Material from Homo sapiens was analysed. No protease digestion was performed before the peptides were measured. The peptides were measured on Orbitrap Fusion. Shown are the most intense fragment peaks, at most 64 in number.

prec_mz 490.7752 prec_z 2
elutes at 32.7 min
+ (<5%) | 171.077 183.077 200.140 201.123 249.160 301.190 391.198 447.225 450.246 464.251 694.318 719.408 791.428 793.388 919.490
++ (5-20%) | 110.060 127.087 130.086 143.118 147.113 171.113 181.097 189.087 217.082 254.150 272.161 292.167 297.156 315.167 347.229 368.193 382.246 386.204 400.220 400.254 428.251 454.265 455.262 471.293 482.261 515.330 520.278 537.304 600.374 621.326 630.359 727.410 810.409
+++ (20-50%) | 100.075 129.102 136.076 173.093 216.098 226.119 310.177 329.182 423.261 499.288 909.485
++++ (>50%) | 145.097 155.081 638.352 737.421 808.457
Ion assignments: 638.352: y5+; 808.457: y7+; 737.421: y6+; 145.097: a2+; 155.081: b2-H2O+; 310.177: y2+; 136.076: imm Y; 226.119: b3-H2O+; 173.093: b2+; 329.182: internal TNL; 216.098: internal TN; 129.102: y1-H2O+; 423.261: y3+; 143.118: internal AV-CO; 537.304: y4+; 147.113: y1+; 254.150: internal TAV-H2O; 315.167: internal VTN; 428.251: internal VTNL; 386.204: internal AVTN; 171.113: internal AV; 297.156: internal VTN-H2O; 520.278: y4-NH3+; 455.262: y8++; 621.326: y5-NH3+; 482.261: parent-NH3++; 292.167: y2-H2O+; 130.086: y1-NH3+; 272.161: internal TAV; 201.123: internal VT; 791.428: y7-NH3+; 719.408: y6-H2O+; 391.198: internal NLY
Sequence: ATAVTNLYK, very high, 99%
Mods: none
Chemical formula: C44H73N11O14
Precursor error: +2.0 ppm
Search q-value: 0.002
Protein match: HUWE1-associated protein modifying stress responses 1 (HAPSTR1, Q14CZ0)
Neutral mass: 979.536 Da
Residues the ladder does not order: none